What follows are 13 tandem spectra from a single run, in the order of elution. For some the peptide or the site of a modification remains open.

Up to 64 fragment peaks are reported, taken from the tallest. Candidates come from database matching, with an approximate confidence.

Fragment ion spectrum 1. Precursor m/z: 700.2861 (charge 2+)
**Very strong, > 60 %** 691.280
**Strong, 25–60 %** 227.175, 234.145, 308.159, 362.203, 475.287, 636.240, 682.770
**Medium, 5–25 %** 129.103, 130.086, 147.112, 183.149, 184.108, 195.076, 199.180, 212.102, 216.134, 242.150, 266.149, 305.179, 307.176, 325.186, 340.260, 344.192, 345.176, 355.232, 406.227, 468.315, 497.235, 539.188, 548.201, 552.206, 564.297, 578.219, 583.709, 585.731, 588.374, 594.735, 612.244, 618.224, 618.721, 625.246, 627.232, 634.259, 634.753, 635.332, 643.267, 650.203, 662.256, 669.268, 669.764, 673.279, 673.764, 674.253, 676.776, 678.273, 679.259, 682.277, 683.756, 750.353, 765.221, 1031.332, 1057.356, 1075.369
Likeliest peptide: NPLGDDDASATASK + a calcium ion in place of two protons (+37.947 Da) (site open)
Match confidence: 0.90
Species: Mus musculus
What each peak is: y1 147.112, y2 234.145, y3 305.179, y4 406.227, y6 564.297, y7 635.332, y8 750.353, y11 1075.369, y12++ 594.735, y13++ 643.267, b2 212.102, b3 325.186, b6 650.203, b7 765.221, y1-H2O 129.103, y1-NH3 130.086, y2-H2O 216.134, y11-H2O 1057.356, y12-H2O++ 585.731, y13-H2O++ 634.259, y13-NH3++ 634.753, b2-NH3 195.076, b3-H2O 307.176, b3-NH3 308.159, a2 184.108, precursor-H2O++ 691.280

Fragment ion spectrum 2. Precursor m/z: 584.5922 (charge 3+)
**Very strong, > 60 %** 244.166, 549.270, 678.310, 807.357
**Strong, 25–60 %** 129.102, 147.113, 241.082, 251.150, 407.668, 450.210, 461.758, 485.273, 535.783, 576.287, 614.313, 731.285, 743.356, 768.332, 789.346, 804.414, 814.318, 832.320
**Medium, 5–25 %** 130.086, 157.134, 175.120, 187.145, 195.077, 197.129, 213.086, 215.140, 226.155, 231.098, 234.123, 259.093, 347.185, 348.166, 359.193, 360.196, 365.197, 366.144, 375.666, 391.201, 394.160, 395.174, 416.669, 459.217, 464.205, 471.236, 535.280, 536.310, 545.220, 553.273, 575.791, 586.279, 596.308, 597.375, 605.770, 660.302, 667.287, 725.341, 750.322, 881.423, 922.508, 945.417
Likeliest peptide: LMHM[Dioxidation]ADTIEEGTM[Oxidation]PK
Match confidence: 0.60
Competing matches: LM[Dioxidation]HMADTIEEGTM[Oxidation]PK (prob. 0.25)
Too few site-determining ions to place the modification firmly.
Species: Mus musculus
What each peak is for the first candidate: y1 147.113, y2 244.166, y3 391.201, y5 549.270, y6 678.310, y7 807.357, b4 545.220, b6 731.285, b6++ 366.144, b7++ 416.669, b8 945.417, y1-H2O 129.102, y1-NH3 130.086, y2-H2O 226.155, y5-CH4SO 485.273, y6-CH4SO 614.313, y6-H2O 660.302, y7-CH4SO 743.356, y7-H2O 789.346, y7-H2O++ 395.174, b7-H2O 814.318, b7-H2O++ 407.668, b8-H2O++ 464.205, internal TI-CO 187.145, internal TI-H2O 197.129, internal TI 215.140, internal EE-CO 231.098, internal EE-H2O 241.082, internal EE 259.093

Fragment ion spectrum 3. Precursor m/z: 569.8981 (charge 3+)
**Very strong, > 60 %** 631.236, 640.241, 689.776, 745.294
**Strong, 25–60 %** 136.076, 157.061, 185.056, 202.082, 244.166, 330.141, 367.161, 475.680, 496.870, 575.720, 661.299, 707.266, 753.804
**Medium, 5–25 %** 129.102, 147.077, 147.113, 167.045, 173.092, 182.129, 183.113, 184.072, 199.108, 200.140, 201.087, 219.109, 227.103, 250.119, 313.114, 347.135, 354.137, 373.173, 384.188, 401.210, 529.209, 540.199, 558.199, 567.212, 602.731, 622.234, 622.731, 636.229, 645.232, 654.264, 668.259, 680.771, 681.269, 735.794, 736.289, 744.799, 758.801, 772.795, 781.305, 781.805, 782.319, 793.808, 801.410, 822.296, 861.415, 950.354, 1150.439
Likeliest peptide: unassigned

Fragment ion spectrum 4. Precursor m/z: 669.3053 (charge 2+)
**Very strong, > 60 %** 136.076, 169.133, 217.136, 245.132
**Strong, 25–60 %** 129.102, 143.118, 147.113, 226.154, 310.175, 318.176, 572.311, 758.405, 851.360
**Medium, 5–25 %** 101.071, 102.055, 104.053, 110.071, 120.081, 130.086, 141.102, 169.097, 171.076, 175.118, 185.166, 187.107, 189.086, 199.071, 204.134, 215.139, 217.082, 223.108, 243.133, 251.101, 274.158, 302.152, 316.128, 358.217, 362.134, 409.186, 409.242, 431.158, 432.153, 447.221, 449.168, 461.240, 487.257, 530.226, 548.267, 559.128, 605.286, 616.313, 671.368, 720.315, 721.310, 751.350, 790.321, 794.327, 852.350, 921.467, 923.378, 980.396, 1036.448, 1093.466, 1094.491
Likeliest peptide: LMIEMDGTE[Carbamidomethyl]NK
Match confidence: 0.35
What each peak is: y1 147.113, y3 447.221, y4 548.267, y5 605.286, y6 720.315, y7 851.360, y8 980.396, y9 1093.466, b2 245.132, b3 358.217, b4 487.257, y1-H2O 129.102, y1-NH3 130.086, a2 217.136, immonium E 102.055, immonium M 104.053

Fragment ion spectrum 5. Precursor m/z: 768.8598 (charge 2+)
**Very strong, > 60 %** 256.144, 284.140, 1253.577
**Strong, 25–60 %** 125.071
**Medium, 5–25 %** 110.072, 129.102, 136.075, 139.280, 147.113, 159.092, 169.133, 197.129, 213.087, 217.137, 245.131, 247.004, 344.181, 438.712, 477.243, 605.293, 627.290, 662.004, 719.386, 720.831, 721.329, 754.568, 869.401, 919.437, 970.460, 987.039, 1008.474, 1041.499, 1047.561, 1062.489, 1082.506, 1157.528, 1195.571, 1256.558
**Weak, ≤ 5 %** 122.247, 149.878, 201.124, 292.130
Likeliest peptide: PWPDATTYGAGSASR
Match confidence: 0.90
Species: Mus musculus
What each peak is: y5 477.243, y7 605.293, y9 869.401, y10 970.460, y11 1041.499, y13 1253.577, y13++ 627.290, b2 284.140, a2 256.144, internal PD 213.087, internal YGA 292.130, immonium Y 136.075, immonium W 159.092

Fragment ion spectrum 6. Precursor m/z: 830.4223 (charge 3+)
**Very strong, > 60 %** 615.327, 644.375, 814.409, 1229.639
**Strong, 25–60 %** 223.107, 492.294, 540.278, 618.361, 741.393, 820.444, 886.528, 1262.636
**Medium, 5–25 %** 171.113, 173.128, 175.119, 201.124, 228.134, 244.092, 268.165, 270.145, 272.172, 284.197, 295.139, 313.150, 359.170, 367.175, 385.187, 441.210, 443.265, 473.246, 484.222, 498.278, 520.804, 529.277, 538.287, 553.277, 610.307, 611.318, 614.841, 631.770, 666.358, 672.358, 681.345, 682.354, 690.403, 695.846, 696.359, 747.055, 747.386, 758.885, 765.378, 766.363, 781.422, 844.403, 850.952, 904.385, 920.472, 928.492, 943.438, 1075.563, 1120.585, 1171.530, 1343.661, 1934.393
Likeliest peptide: SYPSQAGVALTANPGPSAPLHSNPR
Match confidence: 0.90
Species: Mus musculus
What each peak is: y1 175.119, y2 272.172, y4 473.246, y5 610.307, y7 820.444, y10 1075.563, y10++ 538.287, y12 1229.639, y12++ 615.327, y19++ 928.492, y23+++ 747.055, y10-H2O++ 529.277, a2 223.107, internal AGV 228.134, internal VAL 284.197, internal PSQ-H2O 295.139, internal PSQ 313.150, internal PSQAG 441.210, internal PSQAGV 540.278, y23+++ 13C 747.386

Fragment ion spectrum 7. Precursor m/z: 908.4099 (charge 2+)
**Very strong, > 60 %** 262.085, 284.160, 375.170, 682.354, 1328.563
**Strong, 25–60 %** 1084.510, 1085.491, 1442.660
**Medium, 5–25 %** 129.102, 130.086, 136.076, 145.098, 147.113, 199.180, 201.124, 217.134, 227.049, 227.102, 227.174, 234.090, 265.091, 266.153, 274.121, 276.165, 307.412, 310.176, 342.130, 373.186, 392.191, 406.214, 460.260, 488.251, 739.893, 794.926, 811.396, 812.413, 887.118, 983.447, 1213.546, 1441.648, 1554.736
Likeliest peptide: TC[Carbamidomethyl]LLN[Deamidated]ETGDEPFQYK
Match confidence: 0.99
What each peak is: y1 147.113, y2 310.176, y5 682.354, y6 811.396, y8 983.447, y9 1084.510, y10 1213.546, y11 1328.563, y12 1441.648, y13 1554.736, b2 262.085, b3 375.170, b4 488.251, y1-H2O 129.102, y1-NH3 130.086, a2 234.090, a4 460.260, internal LL-CO 199.180, internal EP 227.102, internal LL 227.174, internal C[Carbamidomethyl]L 274.121, internal DEP 342.130, internal PFQ 373.186, immonium Y 136.076, y12 13C 1442.660

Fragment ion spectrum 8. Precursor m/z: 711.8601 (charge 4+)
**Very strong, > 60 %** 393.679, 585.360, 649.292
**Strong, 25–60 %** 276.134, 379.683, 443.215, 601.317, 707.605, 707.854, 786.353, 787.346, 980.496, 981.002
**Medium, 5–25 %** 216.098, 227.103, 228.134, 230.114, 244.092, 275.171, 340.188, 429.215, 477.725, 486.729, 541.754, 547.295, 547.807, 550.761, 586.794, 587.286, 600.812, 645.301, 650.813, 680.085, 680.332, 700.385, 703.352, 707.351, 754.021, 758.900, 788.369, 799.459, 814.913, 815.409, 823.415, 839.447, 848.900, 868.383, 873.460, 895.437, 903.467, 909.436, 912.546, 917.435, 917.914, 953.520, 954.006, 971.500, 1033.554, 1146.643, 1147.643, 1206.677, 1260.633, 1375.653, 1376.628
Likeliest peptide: RDYVDHVSQVEPVDGVVLVDPELVK and a potassium ion in place of a proton (+37.956 Da), position not fixed by the fragments
Match confidence: 0.40
What each peak is: y5 585.360, y6 700.385, y7 799.459, y8 912.546, y14++ 758.900, y15++ 823.415, y18++ 980.496, b5 649.292, b6 786.353, b6++ 393.679, b7++ 443.215, b8++ 486.729, b9++ 550.761, b20+++ 754.021, y15-NH3++ 814.913, y18-H2O++ 971.500, b7-NH3 868.383, b8-H2O++ 477.725, b9-H2O++ 541.754, precursor-H2O++++ 707.351, precursor-NH3++++ 707.605, internal SQ 216.098, internal EP 227.103, internal QV 228.134, internal PEL 340.188, precursor-NH3++++ 13C 707.854, y15-NH3++ 13C 815.409, y18++ 13C 981.002

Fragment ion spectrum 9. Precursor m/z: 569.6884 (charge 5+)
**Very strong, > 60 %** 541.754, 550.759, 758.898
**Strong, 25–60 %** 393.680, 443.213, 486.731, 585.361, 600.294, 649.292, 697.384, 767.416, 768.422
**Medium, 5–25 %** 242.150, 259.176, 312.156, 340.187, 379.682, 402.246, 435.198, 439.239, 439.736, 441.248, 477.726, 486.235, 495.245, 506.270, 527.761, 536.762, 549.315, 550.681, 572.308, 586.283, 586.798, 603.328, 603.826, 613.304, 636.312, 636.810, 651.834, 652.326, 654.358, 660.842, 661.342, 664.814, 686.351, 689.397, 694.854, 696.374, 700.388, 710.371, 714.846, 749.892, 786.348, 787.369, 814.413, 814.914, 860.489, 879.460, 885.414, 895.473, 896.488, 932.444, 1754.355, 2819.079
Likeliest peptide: RDYVDHVSQVEPVDGVVLVDPELVK with a calcium ion in place of two protons (+37.947 Da); the site is not settled
Match confidence: 0.90
Species: Mus musculus
What each peak is: y5 585.361, y6 700.388, y12++ 660.842, y13++ 710.371, y14++ 758.898, b3 435.198, b5 649.292, b6 786.348, b6++ 393.680, b7 885.414, b7++ 443.213, b8++ 486.731, b9++ 550.759, b10++ 600.294, b11++ 664.814, y12-H2O++ 651.834, y12-NH3++ 652.326, y14-H2O++ 749.892, y15-H2O++ 814.413, y15-NH3++ 814.914, b8-H2O++ 477.726, b9-H2O++ 541.754, internal VDP 312.156, internal PEL 340.187, y12++ 13C 661.342

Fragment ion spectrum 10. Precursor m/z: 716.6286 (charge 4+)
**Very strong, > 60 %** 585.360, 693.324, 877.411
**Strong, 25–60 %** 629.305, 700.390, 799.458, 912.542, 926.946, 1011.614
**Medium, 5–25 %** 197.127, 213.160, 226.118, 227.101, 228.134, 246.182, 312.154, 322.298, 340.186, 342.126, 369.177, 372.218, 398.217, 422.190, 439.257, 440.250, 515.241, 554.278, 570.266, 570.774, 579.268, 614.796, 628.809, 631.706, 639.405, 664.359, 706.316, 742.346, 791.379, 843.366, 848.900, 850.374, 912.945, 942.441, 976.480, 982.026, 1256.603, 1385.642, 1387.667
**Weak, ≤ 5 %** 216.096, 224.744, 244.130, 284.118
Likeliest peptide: RDYVD[Carbamidomethyl]HVSQVEPVDGVVLVDPELVK
Match confidence: 0.20
Competing matches: RD[Carbamidomethyl]YVDHVSQVEPVDGVVLVDPELVK (prob. 0.15); [Carbamidomethyl]-RDYVDHVSQVEPVDGVVLVDPELVK (prob. 0.15)
Too few site-determining ions to place the modification firmly.
What each peak is for the first candidate: y2 246.182, y5 585.360, y6 700.390, y7 799.458, y8 912.542, y9 1011.614, b5 706.316, b6 843.366, b6++ 422.190, b7 942.441, b8++ 515.241, b9++ 579.268, b10 1256.603, b10++ 628.809, b11 1385.642, b11++ 693.324, b13++ 791.379, b14++ 848.900, b15++ 877.411, b16++ 926.946, b17++ 976.480, b9-H2O++ 570.266, internal PV 197.127, internal VL 213.160, internal EP 227.101, internal QV 228.134, internal PVD 312.154, internal PEL 340.186, internal PVDG 369.177, internal PELV 439.257

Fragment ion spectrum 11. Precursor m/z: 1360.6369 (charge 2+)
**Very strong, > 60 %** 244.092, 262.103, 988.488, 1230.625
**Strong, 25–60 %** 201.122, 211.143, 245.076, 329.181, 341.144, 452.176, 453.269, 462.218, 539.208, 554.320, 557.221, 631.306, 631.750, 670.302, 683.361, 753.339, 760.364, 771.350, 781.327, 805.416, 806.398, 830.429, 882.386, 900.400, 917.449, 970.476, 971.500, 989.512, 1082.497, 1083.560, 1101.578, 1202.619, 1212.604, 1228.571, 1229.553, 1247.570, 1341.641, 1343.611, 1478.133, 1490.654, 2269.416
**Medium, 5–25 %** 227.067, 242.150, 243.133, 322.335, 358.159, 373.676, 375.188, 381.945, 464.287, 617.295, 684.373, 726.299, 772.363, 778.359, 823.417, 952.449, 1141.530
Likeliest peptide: PLIETEFSALEEPGGESELTESLQD
Match confidence: 0.99
Species: Mus musculus
What each peak is: y2 262.103, y3 375.188, y4 462.218, y14 1490.654, b2 211.143, b4 453.269, b5 554.320, b6 683.361, b7 830.429, b8 917.449, b9 988.488, b10 1101.578, b11 1230.625, y2-H2O 244.092, y2-NH3 245.076, y3-NH3 358.159, y13-H2O 1343.611, b9-H2O 970.476, b10-H2O 1083.560, b11-H2O 1212.604, b12-H2O 1341.641, internal SL 201.122, internal LQ 242.150, internal IE 243.133, internal SLQ 329.181, internal EPGG 341.144, internal PGGESE 557.221

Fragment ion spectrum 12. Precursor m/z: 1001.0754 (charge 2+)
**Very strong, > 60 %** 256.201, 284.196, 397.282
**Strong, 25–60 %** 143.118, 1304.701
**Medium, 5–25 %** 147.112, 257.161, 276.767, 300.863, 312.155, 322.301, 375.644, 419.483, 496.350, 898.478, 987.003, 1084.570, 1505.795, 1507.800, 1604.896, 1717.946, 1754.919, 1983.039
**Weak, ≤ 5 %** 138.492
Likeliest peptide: [Carbamidomethyl]-LLIVSNPVDILTYVAWK
Match confidence: 0.40
What each peak is: y1 147.112, y11 1304.701, y13 1505.795, y15 1717.946, b2 284.196, b3 397.282, b4 496.350, a1 143.118, a2 256.201, internal PVD 312.155

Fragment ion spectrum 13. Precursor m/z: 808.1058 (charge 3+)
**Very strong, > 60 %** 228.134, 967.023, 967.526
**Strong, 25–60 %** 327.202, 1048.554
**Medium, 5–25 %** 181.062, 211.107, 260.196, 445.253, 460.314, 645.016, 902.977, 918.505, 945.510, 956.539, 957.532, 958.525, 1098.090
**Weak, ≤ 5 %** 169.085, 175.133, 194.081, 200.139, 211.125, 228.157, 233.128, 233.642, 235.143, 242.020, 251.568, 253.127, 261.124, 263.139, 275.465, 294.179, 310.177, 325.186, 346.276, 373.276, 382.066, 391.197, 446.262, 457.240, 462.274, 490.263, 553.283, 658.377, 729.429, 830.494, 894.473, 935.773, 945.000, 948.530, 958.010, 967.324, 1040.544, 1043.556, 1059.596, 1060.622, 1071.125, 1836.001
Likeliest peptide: unknown

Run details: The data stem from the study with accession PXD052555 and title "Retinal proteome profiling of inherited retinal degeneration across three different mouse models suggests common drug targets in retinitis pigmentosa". This one is from Mus musculus. Sample details: material: retina; genotype: wild type; health: healthy; time: postnatal day 38; setting: dark rearing to postnatal day 28, then cyclic light rearing for 9 days; sex: female. Digestion enzyme: trypsin. Mass spectrometer Q Exactive, fragmentation HCD.